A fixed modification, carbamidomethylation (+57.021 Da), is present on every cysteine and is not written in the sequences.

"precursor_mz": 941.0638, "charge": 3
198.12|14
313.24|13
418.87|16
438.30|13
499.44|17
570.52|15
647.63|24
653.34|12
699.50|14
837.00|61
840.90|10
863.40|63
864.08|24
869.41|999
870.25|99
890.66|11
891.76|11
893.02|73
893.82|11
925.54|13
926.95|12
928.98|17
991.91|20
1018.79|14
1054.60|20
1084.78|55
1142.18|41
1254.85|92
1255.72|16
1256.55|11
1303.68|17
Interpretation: GSAPPQDGEEGDEEEGAEAEHEAPQVR as its M+1 isotope - 0.55 or GSAPPQ(+0.98)DGEEGDEEEGAEAEHEAPQVR - 0.10 or anything else - 0.35
Measured neutral mass: 2820.170 Da (M+1 peak)
Assigned peaks (top candidate):
198.12|14 (n/a)
313.24|13 (n/a)
418.87|16 (n/a)
438.30|13 (n/a)
499.44|17 (n/a)
570.52|15 (n/a)
647.63|24 (y12(2+))
653.34|12 (n/a)
699.50|14 (n/a)
837.00|61 (y23(3+))
840.90|10 (n/a)
863.40|63 (n/a)
864.08|24 (n/a)
869.41|999 (y24(3+))
870.25|99 (n/a)
890.66|11 (n/a)
891.76|11 (n/a)
893.02|73 (n/a)
893.82|11 (n/a)
925.54|13 (n/a)
926.95|12 (n/a)
928.98|17 (n/a)
991.91|20 (y18(2+))
1018.79|14 (n/a)
1054.60|20 (n/a)
1084.78|55 (y20(2+))
1142.18|41 (y21(2+))
1254.85|92 (y23(2+))
1255.72|16 (n/a)
1256.55|11 (n/a)
1303.68|17 (n/a)

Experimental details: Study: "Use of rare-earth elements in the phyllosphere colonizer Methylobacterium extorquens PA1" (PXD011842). In terms of species, the sample is from Methylorubrum extorquens PA1. Digestion of the proteins employed trypsin. Mass spectrometer: Orbitrap Fusion. Fragmentation method: HCD. The fragment scans are low resolution (about ±0.5 m/z).